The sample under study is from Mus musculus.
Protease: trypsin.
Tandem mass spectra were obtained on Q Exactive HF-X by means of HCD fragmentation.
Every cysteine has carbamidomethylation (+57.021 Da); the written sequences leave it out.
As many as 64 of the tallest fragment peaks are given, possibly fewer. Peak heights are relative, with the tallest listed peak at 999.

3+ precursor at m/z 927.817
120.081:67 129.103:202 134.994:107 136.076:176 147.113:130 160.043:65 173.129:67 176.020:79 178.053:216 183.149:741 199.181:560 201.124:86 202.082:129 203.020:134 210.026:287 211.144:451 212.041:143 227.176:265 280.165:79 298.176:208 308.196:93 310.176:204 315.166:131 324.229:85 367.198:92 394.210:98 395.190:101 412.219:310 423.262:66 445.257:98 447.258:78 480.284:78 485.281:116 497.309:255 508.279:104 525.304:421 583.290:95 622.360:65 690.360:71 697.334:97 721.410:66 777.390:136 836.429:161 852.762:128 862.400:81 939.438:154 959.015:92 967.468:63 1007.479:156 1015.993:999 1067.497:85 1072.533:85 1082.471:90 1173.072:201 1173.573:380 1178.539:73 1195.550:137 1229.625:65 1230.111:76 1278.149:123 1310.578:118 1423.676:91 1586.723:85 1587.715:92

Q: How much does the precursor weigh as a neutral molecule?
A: Mass (neutral) 2780.429 Da, computed as (m/z − 1.00728) × 3.

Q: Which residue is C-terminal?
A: K, lysine.

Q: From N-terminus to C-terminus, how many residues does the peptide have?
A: Residues: 23.

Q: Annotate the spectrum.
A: y1-H2O at 129.103, imm(Y) at 136.076, y1 at 147.113, a2 at 199.181, b2 at 227.176, PLS-H2O internal at 280.165, PLS internal at 298.176, LPP internal at 308.196, y2 at 310.176, LSN internal at 315.166, b3 at 324.229, PLSN internal at 412.219, y3 at 423.262, PPLH internal at 445.257, PLSNL internal at 525.304, y4 at 583.290, PLSNLP internal at 622.360, y5 at 697.334, y13 2+ at 862.400, y7 at 939.438, y15 2+ at 967.468, y16-NH3 2+ at 1007.479, y16 2+ at 1015.993, y8 at 1067.497, y17 2+ at 1072.533, y19 2+ at 1173.072, y19 2+ 13C at 1173.573, y9-NH3 at 1178.539, y9 at 1195.550, y20 2+ at 1229.625, y21 2+ at 1278.149, y10 at 1310.578, y11 at 1423.676, y12 at 1586.723, y12 13C at 1587.715

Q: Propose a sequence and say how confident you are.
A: ILPLSNLPPLHYLDQQNQNCLYK (99%)

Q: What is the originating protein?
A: 5-azacytidine-induced protein 2 (Azi2, Q9QYP6), residues 382 to 404.

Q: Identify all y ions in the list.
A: y1, y2, y3, y4, y5, y7, y8, y9, y10, y11, y12, y13, y15, y16, y17, y19, y20 and y21.